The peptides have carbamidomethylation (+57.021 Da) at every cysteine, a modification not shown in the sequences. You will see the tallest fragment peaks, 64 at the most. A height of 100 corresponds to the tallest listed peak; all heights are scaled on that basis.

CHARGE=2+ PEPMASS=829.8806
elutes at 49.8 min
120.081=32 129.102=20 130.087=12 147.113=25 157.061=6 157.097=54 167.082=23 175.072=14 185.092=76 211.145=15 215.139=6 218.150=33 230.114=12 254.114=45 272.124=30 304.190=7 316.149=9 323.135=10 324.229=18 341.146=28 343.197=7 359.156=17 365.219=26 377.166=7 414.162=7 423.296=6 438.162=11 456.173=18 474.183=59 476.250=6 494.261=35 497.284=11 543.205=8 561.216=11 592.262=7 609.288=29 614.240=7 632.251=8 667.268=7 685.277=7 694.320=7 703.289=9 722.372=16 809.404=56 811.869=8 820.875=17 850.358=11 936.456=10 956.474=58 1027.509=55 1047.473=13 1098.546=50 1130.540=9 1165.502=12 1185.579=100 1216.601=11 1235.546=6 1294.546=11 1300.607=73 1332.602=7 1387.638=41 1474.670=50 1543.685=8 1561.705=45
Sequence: PSSSN[Deamidated]SAAFSLDEFAK
How sure: 99%
Not ruled out: n/a
Modifications: deamidation on N5
Calculated mass: 1657.7471 Da
Mass error: -0.3 ppm
Cleavages seen: 15 of 15
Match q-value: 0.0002
Species: Synechocystis sp.
Neutral mass: 1657.747 Da
Order not shown by the fragments: none
Marked peaks: 147.113 y1 +K, 218.150 y2 +A, 365.219 y3 +F, 494.261 y4 +E, 609.288 y5 +D, 722.372 y6 +L, 809.404 y7 +S, 956.474 y8 +F, 1027.509 y9 +A, 1098.546 y10 +A, 1185.579 y11 +S, 1300.607 y12 +N[Deamidated], 1387.638 y13 +S, 694.320 y13^2+, 1474.670 y14 +S, 1561.705 y15 +S, 185.092 b2 +PS, 272.124 b3 +S, 359.156 b4 +S, 474.183 b5 +N[Deamidated], 561.216 b6 +S, 632.251 b7 +A, 703.289 b8 +A, 850.358 b9 +F, 1165.502 b12 +SLD, 1294.546 b13 +E, 129.102 y1-H2O, 130.087 y1-NH3, 476.250 y4-H2O, 592.262 y5-NH3, 1543.685 y15-H2O, 167.082 b2-H2O, 254.114 b3-H2O, 341.146 b4-H2O, 456.173 b5-H2O, 543.205 b6-H2O, 614.240 b7-H2O, 685.277 b8-H2O, 157.097 a2, 820.875 precursor-H2O^2+, 157.061 internal SS-H2O, 175.072 internal SS, 230.114 internal SAA, 316.149 internal SLD, 120.081 F immonium

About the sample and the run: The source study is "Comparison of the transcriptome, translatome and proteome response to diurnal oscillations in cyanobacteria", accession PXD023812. The sample was obtained from Synechocystis sp. PCC 6803 substr. GT-I. Sample details: strain: PCC 6803 substrain GT-I; material: cells; medium: BG-11; setting: turbidostat photobioreactor, artificial day-night light regime, 7% CO2. The protease here was trypsin. MS instrument: Q Exactive HF | fragmentation: HCD.